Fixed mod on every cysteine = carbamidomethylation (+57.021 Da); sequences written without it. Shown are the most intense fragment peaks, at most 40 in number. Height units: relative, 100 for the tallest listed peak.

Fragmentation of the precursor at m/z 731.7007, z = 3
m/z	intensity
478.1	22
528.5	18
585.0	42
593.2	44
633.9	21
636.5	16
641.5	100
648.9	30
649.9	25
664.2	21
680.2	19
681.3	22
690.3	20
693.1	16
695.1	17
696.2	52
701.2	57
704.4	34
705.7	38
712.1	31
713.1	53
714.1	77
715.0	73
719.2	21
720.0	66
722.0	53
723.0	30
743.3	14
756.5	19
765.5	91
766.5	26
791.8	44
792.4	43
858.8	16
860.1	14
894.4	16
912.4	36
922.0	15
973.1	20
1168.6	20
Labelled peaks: 641.5 is b12++, 765.5 is b14++ or y7+, 593.2 is y5+, 585.0 is b11++, 912.4 is y8+, 478.1 is y4+, 664.2 is y6+, 1168.6 is b11+, 756.5 is b14-H2O++, 528.5 is b10++, 894.4 is y8-H2O+, 858.8 is b16++ or y16-H2O++
Proposed sequence: VPYVPEGLEAIIFTADGDMR, 0.90
Chemical formula: C99H153N23O31S; Matched intensity: 32%; Backbone bonds with an ion: 6 of 19

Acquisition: The proteins underwent trypsin digestion. MS2 fragmentation method: CID. Expect fragment mass errors of up to 0.5 m/z.